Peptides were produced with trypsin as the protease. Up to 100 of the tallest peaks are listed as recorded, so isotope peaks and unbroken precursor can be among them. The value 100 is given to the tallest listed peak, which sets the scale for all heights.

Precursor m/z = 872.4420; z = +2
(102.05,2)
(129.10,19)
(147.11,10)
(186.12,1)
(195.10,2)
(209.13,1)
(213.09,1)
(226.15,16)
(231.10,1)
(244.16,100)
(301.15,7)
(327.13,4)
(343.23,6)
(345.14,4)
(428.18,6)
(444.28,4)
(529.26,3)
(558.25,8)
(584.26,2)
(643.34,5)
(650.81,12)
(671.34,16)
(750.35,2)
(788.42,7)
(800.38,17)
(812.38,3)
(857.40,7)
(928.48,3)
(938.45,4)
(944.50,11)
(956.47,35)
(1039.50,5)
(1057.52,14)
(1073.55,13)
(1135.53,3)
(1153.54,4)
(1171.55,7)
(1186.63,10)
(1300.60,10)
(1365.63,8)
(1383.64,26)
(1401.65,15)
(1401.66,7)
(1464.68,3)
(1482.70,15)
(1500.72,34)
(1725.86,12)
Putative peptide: KGDQEIEGVTNETVPK (prob. 0.99)
Formula: C73H122N20O29 | Monoisotopic mass: 1742.8687 Da | Mass error: +0.5 ppm | Matched intensity: 82% | Observed mass: 1742.869 Da | Residues whose order the peaks leave open: K1-G2, D3-E5, P15-K16
Ion assignments: 129.10 [y1-H2O]; 186.12 [b2]; 213.09 [int ET-H2O]; 231.10 [int ET]; 244.16 [y2]; 343.23 [y3]; 444.28 [y4]; 529.26 [b10(2+)]; 558.25 [b5]; 643.34 [a6]; 650.81 [b12(2+)]; 671.34 [b6]; 788.42 [y7]; 800.38 [b7]; 857.40 [b8]; 928.48 [a9]; 938.45 [b9-H2O]; 944.50 [y9]; 956.47 [b9]; 1039.50 [b10-H2O]; 1057.52 [b10]; 1073.55 [y10]; 1153.54 [b11-H2O]; 1171.55 [b11]; 1186.63 [y11]; 1300.60 [b12]; 1383.64 [b13-H2O]; 1401.65 [b13]; 1482.70 [b14-H2O]; 1500.72 [b14]